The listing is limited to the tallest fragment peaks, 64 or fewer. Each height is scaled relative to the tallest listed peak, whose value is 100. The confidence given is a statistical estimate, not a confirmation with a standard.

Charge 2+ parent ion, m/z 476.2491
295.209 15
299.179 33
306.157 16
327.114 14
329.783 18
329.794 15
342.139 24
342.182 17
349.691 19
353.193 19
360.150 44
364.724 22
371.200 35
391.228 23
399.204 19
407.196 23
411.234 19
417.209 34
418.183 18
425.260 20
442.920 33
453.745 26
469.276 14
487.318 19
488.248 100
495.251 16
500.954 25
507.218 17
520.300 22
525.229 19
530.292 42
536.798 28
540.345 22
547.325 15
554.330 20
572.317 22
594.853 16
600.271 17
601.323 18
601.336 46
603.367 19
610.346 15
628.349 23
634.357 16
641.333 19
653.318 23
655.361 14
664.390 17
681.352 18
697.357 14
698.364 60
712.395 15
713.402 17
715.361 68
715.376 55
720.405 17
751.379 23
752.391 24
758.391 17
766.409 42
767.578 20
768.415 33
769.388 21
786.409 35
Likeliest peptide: GQLKSGGSAF - near certain
Chemical formula: C41H66N12O14 | Calculated monoisotopic mass: 950.4821 Da | Intensity explained: 17% | Bonds covered: 6 of 9 | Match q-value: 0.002 | Order not shown by the fragments: G1-Q2, S5-G7
Identified fragments:
306.16  b7-NH3^2+
507.22  y6-H2O
525.23  y6
628.35  b7
653.32  y7
697.36  b8-H2O
715.38  b8
766.41  y8
769.39  b9-NH3
786.41  b9

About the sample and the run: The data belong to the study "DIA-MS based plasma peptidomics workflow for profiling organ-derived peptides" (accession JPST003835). Biological source: Mus musculus. Protease treatment was omitted before the peptides were measured. The measurements were made on timsTOF HT.